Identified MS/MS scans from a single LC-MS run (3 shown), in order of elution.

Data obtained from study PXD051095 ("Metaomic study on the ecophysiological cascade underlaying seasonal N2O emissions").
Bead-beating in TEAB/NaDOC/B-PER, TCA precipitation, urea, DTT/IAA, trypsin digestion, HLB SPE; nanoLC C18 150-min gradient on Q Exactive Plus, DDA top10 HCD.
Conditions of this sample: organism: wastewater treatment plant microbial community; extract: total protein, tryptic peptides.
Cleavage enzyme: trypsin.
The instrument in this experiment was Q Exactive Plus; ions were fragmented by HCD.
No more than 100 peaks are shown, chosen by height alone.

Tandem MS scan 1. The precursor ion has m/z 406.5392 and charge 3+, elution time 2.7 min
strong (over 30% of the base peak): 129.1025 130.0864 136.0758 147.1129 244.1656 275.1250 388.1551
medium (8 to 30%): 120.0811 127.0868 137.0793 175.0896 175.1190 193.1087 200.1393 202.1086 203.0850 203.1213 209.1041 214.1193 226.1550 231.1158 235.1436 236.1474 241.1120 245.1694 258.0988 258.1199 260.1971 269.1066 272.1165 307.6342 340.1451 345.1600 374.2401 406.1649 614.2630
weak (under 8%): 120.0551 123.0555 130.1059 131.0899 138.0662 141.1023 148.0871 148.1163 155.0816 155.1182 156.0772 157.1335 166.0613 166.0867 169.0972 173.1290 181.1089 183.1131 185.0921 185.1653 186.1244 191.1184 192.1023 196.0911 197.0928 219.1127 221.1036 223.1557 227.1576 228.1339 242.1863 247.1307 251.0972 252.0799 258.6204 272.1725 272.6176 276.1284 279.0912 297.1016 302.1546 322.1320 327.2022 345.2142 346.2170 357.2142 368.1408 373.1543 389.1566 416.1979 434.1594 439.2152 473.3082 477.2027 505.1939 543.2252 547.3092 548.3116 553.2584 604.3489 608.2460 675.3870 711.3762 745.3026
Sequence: HHMHAMLNVK, 95%
Precursor error: +0.0 ppm
Matched intensity: 41%
Bonds covered: 5 of 9
Stretches of unproven order: M3-H4, L7-V9
Peaks accounted for: y1-H2O 129.1025 | y1-NH3 130.0864 | y1-H2O iso1 130.1059 | y1-NH3 iso1 131.0899 | b2(2+) 138.0662 | y1 147.1129 | y1 iso1 148.1163 | a2 247.1307 | b4(2+) 272.1165 | b4(2+) iso1 272.6176 | b2 275.1250 | b2 iso1 276.1284 | b5(2+) 307.6342 | int. LNV 327.2022 | int. MHA 340.1451 | b6(2+) 373.1543 | b3-H2O 388.1551 | b3-H2O iso1 389.1566 | int. HMH 406.1649 | y4 473.3082 | int. HMHA 477.2027 | b4 543.2252 | y5 604.3489 | b5 614.2630 | y6 675.3870 | b6 745.3026

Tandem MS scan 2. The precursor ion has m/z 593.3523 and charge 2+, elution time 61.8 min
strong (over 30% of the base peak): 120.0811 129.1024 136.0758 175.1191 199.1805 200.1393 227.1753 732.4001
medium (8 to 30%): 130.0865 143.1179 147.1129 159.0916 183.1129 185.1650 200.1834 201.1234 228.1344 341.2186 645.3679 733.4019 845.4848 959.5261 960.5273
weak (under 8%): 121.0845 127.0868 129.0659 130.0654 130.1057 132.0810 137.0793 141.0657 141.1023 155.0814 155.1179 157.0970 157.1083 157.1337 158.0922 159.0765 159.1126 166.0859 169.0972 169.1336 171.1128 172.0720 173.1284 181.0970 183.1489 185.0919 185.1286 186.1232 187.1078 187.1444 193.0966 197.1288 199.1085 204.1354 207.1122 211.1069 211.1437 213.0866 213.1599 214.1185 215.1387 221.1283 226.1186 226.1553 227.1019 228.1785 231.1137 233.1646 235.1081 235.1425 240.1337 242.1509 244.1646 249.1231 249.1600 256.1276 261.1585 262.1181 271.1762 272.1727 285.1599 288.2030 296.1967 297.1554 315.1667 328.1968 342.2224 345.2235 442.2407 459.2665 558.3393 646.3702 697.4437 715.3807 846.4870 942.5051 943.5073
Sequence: IINISSVNGLR, 99%
Precursor error: +2.0 ppm
Matched intensity: 44%
Bonds covered: 9 of 10
Stretches of unproven order: none
Peaks accounted for: y1-H2O 157.1083 | y1-NH3 158.0922 | y1 175.1191 | a2 199.1805 | a2 iso1 200.1834 | b2 227.1753 | b2 iso1 228.1785 | y2-NH3 271.1762 | y2 288.2030 | int. NIS-H2O 297.1554 | int. NIS 315.1667 | y3-NH3 328.1968 | b3 341.2186 | b3 iso1 342.2224 | y3 345.2235 | y4-NH3 442.2407 | y4 459.2665 | y5 558.3393 | y6 645.3679 | y6 iso1 646.3702 | y7 732.4001 | y7 iso1 733.4019 | y8 845.4848 | y8 iso1 846.4870 | y9-NH3 942.5051 | y9-NH3 iso1 943.5073 | y9 959.5261 | y9 iso1 960.5273

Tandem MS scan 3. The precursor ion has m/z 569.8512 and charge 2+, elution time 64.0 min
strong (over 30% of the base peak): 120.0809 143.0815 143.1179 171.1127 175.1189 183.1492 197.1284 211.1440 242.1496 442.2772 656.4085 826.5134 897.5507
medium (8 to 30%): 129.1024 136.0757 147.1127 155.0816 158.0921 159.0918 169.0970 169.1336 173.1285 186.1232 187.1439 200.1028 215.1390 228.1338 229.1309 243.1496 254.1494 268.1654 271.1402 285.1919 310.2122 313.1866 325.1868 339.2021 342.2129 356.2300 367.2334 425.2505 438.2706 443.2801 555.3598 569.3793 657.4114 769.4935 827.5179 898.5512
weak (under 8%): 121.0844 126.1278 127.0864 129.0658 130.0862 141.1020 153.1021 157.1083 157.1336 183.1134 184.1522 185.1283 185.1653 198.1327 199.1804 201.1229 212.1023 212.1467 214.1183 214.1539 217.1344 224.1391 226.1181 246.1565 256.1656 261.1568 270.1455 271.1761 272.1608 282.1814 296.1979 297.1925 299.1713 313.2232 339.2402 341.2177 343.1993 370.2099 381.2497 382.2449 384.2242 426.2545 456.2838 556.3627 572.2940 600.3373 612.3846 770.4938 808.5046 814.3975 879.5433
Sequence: AAVAGLTLPVAR, 99%
Precursor error: +0.7 ppm
Matched intensity: 72%
Bonds covered: 9 of 11
Stretches of unproven order: P9-V10
Peaks accounted for: int. AG 129.0658 | b2 143.0815 | int. AV-CO 143.1179 | y1-H2O 157.1083 | y1-NH3 158.0921 | int. PV-CO 169.1336 | int. AV 171.1127 | y1 175.1189 | int. LP-CO 183.1492 | int. LP-CO iso1 184.1522 | int. LT-CO 187.1439 | int. PV 197.1284 | int. PV iso1 198.1327 | int. LP 211.1440 | int. LP iso1 212.1467 | a3 214.1539 | int. LT 215.1390 | b3-H2O 224.1391 | int. VAG 228.1338 | y2-NH3 229.1309 | b3 242.1496 | y2 246.1565 | int. GLT-H2O 254.1494 | int. PVA 268.1654 | int. GLT 272.1608 | a4 285.1919 | int. AVAG 299.1713 | int. LPV 310.2122 | b4 313.1866 | int. VAGL 341.2177 | a5 342.2129 | int. AGLT 343.1993 | b5 370.2099 | int. LPVA 381.2497 | y4-NH3 425.2505 | y4-NH3 iso1 426.2545 | y4 442.2772 | y4 iso1 443.2801 | y5 555.3598 | y5 iso1 556.3627 | y6 656.4085 | y6 iso1 657.4114 | y7 769.4935 | y7 iso1 770.4938 | y8-H2O 808.5046 | y8 826.5134 | y8 iso1 827.5179 | y9-H2O 879.5433 | y9 897.5507 | y9 iso1 898.5512